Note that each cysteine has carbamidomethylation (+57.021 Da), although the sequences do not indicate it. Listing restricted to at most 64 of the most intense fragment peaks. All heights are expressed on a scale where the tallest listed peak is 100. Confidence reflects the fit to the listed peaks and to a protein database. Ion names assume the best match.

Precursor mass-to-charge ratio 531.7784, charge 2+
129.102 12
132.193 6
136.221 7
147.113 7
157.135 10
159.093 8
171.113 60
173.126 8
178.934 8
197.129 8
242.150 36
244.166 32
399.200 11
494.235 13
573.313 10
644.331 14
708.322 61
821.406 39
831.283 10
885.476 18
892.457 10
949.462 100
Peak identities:
949.462 → y(9)
708.322 → y(6)
171.113 → b(2)
821.406 → y(7)
242.150 → b(3)
244.166 → y(2)
129.102 → y(1)-H2O
147.113 → y(1)
Leading candidate: LGAIDM[Oxidation]TTPK [high]
Mods: oxidation on M6
Monoisotopic mass: 1061.5427 Da
Precursor error: -0.4 ppm
Explained intensity: 71%

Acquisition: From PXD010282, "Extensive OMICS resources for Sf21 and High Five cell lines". The study covers Spodoptera frugiperda and Trichoplusia ni. Conditions of this sample: strain: High Five; material: cells; extract: tryptic peptides, high pH reversed-phase prefractionated; method: MaxQuant Andromeda peak list, HCD FTMS. The proteins underwent trypsin digestion. Charge deconvolution was applied to those fragments whose charge was readable.